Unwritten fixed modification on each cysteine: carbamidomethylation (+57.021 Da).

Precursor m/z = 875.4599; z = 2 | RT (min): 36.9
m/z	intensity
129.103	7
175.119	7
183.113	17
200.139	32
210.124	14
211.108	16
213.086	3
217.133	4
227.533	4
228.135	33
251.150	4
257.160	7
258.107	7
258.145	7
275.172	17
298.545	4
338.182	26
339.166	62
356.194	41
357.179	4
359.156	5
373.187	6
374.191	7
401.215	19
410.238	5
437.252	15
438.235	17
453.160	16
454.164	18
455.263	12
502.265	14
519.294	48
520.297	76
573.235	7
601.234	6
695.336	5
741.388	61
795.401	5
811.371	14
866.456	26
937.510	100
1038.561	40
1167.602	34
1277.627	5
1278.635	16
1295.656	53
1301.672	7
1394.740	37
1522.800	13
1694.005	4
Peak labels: 175.119: y1+ +R, 401.215: y3+ +PE, 502.265: y4+ +T, 741.388: y7+ +PAA, 937.510: y9+ +PV, 1038.561: y10+ +T, 1167.602: y11+ +E, 1295.656: y12+ +Q, 1394.740: y13+ +V, 1522.800: y14+ +Q, 228.135: b2+ +QV, 356.194: b3+ +Q, 455.263: b4+ +V, 1278.635: y12-NH3+, 210.124: b2-H2O+, 211.108: b2-NH3+, 338.182: b3-H2O+, 339.166: b3-NH3+, 437.252: b4-H2O+, 438.235: b4-NH3+, 695.336: b6-NH3+, 795.401: b7-H2O+, 200.139: a2+, 866.456: parent-H2O++, 258.107: int QE, 357.179: int VQE, 359.156: int QET
Call: QVQVQETPVPAATPER
Estimated confidence: near certain
Modifications: none
Molecular formula: C75H124N22O26
Monoisotopic mass: 1748.9057 Da
Explained intensity: 71%
Bonds covered: 10 of 15
Source protein: Non-ribosomal peptide synthetase/polyketide synthase (MXAN_3779, Q1D5W2)
Residues: 7336-7351
Measured neutral mass: 1748.905 Da

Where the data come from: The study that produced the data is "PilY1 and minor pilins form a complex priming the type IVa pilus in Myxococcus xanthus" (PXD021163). Organism(s): Myxococcus xanthus DK 1622. Sample conditions: strain: DK1622 derivative. Enzyme used for proteolysis: trypsin. These spectra were measured on Q Exactive.